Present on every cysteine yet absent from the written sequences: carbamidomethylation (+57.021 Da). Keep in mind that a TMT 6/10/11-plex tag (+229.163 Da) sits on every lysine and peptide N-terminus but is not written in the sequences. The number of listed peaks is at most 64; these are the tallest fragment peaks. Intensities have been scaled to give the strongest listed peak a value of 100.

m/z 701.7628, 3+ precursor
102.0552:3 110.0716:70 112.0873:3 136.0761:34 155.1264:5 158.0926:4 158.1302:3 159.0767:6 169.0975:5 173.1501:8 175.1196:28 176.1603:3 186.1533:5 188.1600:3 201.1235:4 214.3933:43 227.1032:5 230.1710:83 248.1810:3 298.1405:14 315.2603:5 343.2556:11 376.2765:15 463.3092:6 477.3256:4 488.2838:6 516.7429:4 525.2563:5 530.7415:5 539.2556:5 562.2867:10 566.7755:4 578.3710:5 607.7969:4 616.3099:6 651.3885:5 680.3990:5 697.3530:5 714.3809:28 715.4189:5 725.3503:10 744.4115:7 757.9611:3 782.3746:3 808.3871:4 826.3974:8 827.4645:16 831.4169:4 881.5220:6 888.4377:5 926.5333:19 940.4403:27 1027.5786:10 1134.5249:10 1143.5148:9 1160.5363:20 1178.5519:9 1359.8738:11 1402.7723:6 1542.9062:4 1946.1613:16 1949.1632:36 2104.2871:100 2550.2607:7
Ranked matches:
- ISAQDAKQAGLVSK [90%]
Modifications: only the fixed ones; Formula: C84[13C]12H166N21[15N]3O27; Precursor error: -0.1 ppm; Share of listed intensity explained: 17%; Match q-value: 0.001; Protein match: Enoyl-CoA hydratase, mitochondrial (ECHS1, P30084); Residues: 198-211; Protein's organism: Homo sapiens; Measured neutral mass: 2102.267 Da; Order not shown by the fragments: S2-D5, A6-V12
Explained peaks:
230.1710,cleaved tag
315.2603,a1
343.2556,b1
376.2765,y1
463.3092,y2
744.4115,b5
1359.8738,y9

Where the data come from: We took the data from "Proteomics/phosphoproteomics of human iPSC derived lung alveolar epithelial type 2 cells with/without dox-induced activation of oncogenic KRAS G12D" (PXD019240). The analysed material came from Homo sapiens. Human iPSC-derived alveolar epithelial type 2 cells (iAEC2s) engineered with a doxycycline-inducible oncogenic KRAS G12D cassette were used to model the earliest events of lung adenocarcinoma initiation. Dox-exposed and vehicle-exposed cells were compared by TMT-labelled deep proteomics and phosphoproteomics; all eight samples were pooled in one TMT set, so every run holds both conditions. Sample details: strain: iPSC line with NKX2-1 GFP and SFTPC tdTomato reporters; material: iPSC-derived alveolar epithelial type 2 cells; genotype: doxycycline-inducible KRAS G12D in AAVS1; extract: whole proteome; tmt mix: doxycycline vs vehicle. Digestion: trypsin. Tandem mass spectra were obtained on Q Exactive HF-X. The software merged each recognised isotope cluster into one peak at charge 1.